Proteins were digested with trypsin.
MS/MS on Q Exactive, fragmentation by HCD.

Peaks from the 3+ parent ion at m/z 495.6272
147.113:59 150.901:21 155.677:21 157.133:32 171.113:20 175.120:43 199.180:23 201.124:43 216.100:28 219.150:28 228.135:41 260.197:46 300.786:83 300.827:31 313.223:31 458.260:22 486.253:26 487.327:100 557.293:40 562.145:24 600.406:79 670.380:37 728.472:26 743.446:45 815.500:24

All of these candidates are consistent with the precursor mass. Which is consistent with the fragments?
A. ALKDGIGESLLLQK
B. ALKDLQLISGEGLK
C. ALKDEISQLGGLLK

C
Number of matched b and y ions: 2 for A, 3 for B and 9 for C.

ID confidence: 0.99
Assignments: 147.113 -> y1+ | 260.197 -> y2+ | 487.327 -> y5+ | 600.406 -> y6+ | 728.472 -> y7+ | 815.500 -> y8+ | 313.223 -> b3+ | 557.293 -> b5+ | 670.380 -> b6+ | 157.133 -> a2+ | 171.113 -> int. LG | 201.124 -> int. IS | 216.100 -> int. SQ | 228.135 -> int. LGG | 486.253 -> int. LKDE